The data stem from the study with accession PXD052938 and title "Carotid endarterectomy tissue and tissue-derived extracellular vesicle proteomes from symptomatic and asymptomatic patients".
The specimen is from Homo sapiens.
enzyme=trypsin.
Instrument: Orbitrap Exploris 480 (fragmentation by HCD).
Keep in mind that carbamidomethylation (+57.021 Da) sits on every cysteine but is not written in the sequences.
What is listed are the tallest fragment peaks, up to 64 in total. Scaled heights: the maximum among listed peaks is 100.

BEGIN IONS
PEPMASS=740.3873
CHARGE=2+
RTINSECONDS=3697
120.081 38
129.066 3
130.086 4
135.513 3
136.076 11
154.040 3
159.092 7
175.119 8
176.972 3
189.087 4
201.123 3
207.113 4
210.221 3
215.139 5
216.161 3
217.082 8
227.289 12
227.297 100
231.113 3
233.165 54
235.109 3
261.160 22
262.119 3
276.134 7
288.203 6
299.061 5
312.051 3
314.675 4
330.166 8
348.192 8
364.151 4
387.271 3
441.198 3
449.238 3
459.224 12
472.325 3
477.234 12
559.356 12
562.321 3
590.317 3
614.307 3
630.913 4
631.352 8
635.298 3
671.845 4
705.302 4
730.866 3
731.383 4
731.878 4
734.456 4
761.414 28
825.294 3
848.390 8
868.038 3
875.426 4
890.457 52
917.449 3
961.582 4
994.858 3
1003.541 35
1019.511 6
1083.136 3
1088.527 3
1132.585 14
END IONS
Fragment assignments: y1 = 175.119; y2 = 288.203; y4 = 472.325; y5 = 559.356; y7 = 761.414; y8 = 890.457; y9 = 1003.541; y10 = 1132.585; b2 = 261.160; b3 = 348.192; b4 = 477.234; b5 = 590.317; b4-H2O = 459.224; a2 = 233.165; a4 = 449.238; a5 = 562.321; precursor-H2O²⁺ = 731.383; precursor-NH3²⁺ = 731.878; int. SE-CO = 189.087; int. LS = 201.123; int. SE = 217.082; int. LSE = 330.166; immonium F = 120.081
Possible peptides:
1. FLSEIESDSLALR: 99%
Modifications: none
Molecular formula: C65H106N16O23
Calculated monoisotopic mass: 1478.7617 Da
Precursor mass error: -1.1 ppm
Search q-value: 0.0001
Organism: Homo sapiens
Neutral mass: 1478.760 Da